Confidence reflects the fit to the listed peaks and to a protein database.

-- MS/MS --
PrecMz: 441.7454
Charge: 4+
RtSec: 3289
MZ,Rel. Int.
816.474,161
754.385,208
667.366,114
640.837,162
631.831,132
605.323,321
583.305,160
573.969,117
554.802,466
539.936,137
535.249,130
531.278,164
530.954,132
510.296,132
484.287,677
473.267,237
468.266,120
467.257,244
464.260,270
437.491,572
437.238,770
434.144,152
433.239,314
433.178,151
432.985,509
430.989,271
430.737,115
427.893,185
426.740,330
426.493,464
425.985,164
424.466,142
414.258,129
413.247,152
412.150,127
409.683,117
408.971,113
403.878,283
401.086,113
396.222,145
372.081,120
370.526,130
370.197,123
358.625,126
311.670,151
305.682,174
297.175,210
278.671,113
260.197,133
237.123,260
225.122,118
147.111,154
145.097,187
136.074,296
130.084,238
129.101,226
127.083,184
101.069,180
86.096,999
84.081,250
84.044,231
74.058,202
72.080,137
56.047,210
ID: IQK(carb)AATYEEIKDAIK
Probability correct: 0.85
Chemical formula: C78H130N20O26
Share of listed intensity explained: 54%
Bond coverage: 8 of 14
Interpreted peaks: 74.058 is y1^2, 84.044 is E-H2O immonium, 84.081 is K-NH3 immonium, 86.096 is L/I immonium, 129.101 is y1-H2O, 130.084 is y1-NH3, 136.074 is Y immonium, 147.111 is y1, 225.122 is b2-NH3, 260.197 is y2, 278.671 is y5-H2O^2, 370.197 is y9^3, 396.222 is b3-NH3, 403.878 is y10^3, 413.247 is b3, 437.238 is p-H2O^4, 437.491 is p-NH3^4, 464.260 is y8-H2O^2, 467.257 is b4-NH3, 473.267 is y8^2, 484.287 is b4, 554.802 is y9^2, 605.323 is y10^2, 631.831 is y11-H2O^2, 640.837 is y11^2, 667.366 is y12-H2O^2, 816.474 is y7

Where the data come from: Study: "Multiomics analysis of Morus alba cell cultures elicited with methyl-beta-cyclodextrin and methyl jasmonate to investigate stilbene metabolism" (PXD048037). Taxon: Morus alba. Conditions of this sample: material: suspension culture cells; extract: total protein, phenol extraction, tryptic digest. Protease used: trypsin. The fragmentation method was CID, and the measurements were made on 6550 iFunnel Q-TOF LC/MS.